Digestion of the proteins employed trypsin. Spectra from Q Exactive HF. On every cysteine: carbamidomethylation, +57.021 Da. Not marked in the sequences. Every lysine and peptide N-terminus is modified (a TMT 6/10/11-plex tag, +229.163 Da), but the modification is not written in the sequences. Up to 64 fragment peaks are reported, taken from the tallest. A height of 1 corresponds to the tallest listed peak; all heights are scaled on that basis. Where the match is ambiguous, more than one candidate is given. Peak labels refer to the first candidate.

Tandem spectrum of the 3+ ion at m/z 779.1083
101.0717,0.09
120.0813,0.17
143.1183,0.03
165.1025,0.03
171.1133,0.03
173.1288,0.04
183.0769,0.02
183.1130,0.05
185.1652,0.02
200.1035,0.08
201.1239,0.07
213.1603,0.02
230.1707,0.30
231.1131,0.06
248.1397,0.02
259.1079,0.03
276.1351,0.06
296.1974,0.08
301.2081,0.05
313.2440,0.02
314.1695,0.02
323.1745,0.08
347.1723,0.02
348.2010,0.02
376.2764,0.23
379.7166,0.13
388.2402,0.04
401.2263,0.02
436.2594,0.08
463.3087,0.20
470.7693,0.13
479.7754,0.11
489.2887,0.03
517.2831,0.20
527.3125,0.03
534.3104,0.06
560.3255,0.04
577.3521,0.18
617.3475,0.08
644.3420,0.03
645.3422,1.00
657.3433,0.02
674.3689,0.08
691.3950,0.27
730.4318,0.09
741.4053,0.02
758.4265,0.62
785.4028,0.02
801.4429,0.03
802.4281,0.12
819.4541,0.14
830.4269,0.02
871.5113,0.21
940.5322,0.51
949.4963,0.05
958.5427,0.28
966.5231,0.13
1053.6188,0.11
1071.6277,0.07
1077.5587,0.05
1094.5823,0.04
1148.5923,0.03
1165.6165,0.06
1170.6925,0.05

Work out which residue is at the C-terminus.
Lysine (K)

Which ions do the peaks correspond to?
376.28: y1, 463.31: y2, 577.35: y3, 691.40: y4, 819.45: y5, 966.52: y6, 1094.58: y7, 1165.62: y8, 301.21: b1, 388.24: b2, 517.28: b3, 645.34: b4, 758.43: b5, 871.51: b6, 958.54: b7, 1071.63: b8, 1170.69: b9, 560.33: y3-NH3, 674.37: y4-NH3, 801.44: y5-H2O, 802.43: y5-NH3, 401.23: y5-H2O 2+, 949.50: y6-NH3, 1077.56: y7-NH3, 1148.59: y8-NH3, 741.41: b5-NH3, 940.53: b7-H2O, 1053.62: b8-H2O, 489.29: a3, 617.35: a4, 730.43: a5, 143.12: internal-VA-CO, 171.11: internal-VA, 173.13: internal-LS-CO, 183.11: internal-LS-H2O, 185.17: internal-LV-CO, 200.10: internal-AQ, 201.12: internal-LS, 213.16: internal-LV, 248.14: internal-QF-CO, 276.14: internal-QF, 347.17: internal-AQF, 101.07: imm Q, 120.08: imm F, 230.17: tag ion

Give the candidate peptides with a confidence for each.
ASEQILSLVAQFQNNSK
Assignment confidence: high, 99%

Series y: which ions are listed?
y1, y2, y3, y4, y5, y6, y7 and y8.